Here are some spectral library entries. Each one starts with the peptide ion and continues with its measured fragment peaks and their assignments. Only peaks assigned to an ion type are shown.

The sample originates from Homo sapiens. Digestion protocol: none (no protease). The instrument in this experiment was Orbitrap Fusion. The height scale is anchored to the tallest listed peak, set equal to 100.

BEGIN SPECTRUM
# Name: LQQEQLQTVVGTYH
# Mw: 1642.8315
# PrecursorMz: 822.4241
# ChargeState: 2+
m/z | intensità | assegnazione
156.077 | 3 | y1
242.150 | 2 | b2
319.141 | 1 | y2
477.209 | 3 | y4
576.278 | 3 | y5
776.393 | 2 | y7
904.452 | 2 | y8
1017.535 | 2 | y9
1068.566 | 1 | b9
1145.591 | 1 | y10
1167.633 | 2 | b10
1274.634 | 2 | y11
1384.680 | 1 | y12-H2O
1402.693 | 3 | y12
1643.838 | 100 | precursor
END SPECTRUM
Assignment confidence: almost certain, 99%

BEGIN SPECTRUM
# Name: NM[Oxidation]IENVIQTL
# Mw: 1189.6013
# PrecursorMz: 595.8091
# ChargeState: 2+
m/z | intensità | assegnazione
86.095 | 55 | Imm-L/I
101.071 | 9 | Imm-Q
132.101 | 28 | y1
198.088 | 8 | b2-CH4SO
215.139 | 8 | y2-H2O
233.150 | 76 | y2
242.151 | 11 | int. IQ
245.059 | 7 | b2-NH3
262.086 | 43 | b2
343.198 | 21 | y3-H2O
361.208 | 37 | y3
375.170 | 20 | b3
474.293 | 15 | y4
504.212 | 16 | b4
618.256 | 12 | b5
700.297 | 23 | b6-NH3
717.324 | 94 | b6
813.384 | 17 | b7-NH3
830.408 | 72 | b7
958.465 | 86 | b8
1059.517 | 100 | b9
END SPECTRUM
Assignment confidence: almost certain, 99%